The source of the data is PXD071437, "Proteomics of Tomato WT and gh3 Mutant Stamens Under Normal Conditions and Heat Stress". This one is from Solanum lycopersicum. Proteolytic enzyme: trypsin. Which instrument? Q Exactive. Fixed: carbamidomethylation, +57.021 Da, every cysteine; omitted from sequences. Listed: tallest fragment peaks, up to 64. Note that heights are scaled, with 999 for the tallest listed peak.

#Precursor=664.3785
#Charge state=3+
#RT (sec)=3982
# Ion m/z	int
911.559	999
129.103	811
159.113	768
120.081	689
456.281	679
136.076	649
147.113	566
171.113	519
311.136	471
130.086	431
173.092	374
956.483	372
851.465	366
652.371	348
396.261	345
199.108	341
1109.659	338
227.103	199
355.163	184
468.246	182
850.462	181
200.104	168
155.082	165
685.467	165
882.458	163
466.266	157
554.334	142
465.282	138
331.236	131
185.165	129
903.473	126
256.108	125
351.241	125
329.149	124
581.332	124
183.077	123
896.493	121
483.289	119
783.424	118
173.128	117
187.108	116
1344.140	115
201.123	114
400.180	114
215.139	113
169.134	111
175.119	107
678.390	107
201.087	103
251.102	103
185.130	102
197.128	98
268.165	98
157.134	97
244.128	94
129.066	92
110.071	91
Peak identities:
147.113	y1
331.236	y3
685.467	y6
911.559	y8
456.281	y8²⁺
1109.659	y10
201.087	b2
329.149	b3
400.180	b4
882.458	b9
129.103	y1-H2O
130.086	y1-NH3
183.077	b2-H2O
311.136	b3-H2O
173.092	a2
268.165	PVA internal
355.163	PEQ internal
396.261	KPVA internal
466.266	PVAPT internal
468.246	PEQI internal
581.332	PEQII internal
652.371	PEQIIA internal
Sequences that fit:
1) EAQASKPVAPTPEQIIAIK, fairly high, 90%
PTMs: none; Molecular formula: C89H151N23O28; Precursor mass error: +1.9 ppm; Intensity explained: 50%; Cleavages seen: 8 of 18; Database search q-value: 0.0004; Source protein: U2A'/phosphoprotein 32 family A C-terminal domain-containing protein (LOC101248760, A0A3Q7FTK4); Observed mass: 1990.114 Da; Order not fixed by the main ion series: E1-A2, S5-A9, P10-T11, P12-E13, Q14-I16, A17-I18